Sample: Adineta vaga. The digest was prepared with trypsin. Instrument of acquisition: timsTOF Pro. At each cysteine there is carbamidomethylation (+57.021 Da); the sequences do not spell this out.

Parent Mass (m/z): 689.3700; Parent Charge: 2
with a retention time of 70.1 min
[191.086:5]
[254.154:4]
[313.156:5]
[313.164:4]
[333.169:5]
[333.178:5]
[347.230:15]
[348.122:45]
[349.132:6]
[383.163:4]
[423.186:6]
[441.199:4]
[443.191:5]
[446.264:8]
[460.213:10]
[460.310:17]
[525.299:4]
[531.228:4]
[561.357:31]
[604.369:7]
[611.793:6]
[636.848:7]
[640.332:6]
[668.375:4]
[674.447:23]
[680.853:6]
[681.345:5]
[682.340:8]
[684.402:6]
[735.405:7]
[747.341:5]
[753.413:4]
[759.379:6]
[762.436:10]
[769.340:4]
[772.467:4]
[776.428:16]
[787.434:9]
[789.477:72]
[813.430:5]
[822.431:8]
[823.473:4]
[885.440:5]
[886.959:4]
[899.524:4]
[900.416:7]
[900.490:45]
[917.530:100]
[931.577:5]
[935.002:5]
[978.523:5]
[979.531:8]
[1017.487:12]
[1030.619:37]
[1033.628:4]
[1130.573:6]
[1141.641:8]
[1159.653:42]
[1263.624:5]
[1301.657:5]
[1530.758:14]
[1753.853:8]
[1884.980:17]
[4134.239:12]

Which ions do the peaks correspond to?
347.230 y3; 460.310 y4; 561.357 y5; 674.447 y6; 789.477 y7; 917.530 y8; 1030.619 y9; 1159.653 y10; 348.122 b3; 899.524 y8-H2O; 900.490 y8-NH3; 1141.641 y10-H2O; 636.848 y11-H2O++; 443.191 b4-H2O; 900.416 b8-H2O; 191.086 a2; 680.853 prec-NH3++

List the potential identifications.
SMEIQDLTLSIK
Assignment confidence: 0.99

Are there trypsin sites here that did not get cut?
Missed sites: 0.

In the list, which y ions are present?
y3, y4, y5, y6, y7, y8, y9 and y10.

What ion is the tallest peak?
Ion: y8. m/z: 917.530. Corresponds to the last 8 residues (QDLTLSIK), charge 1+.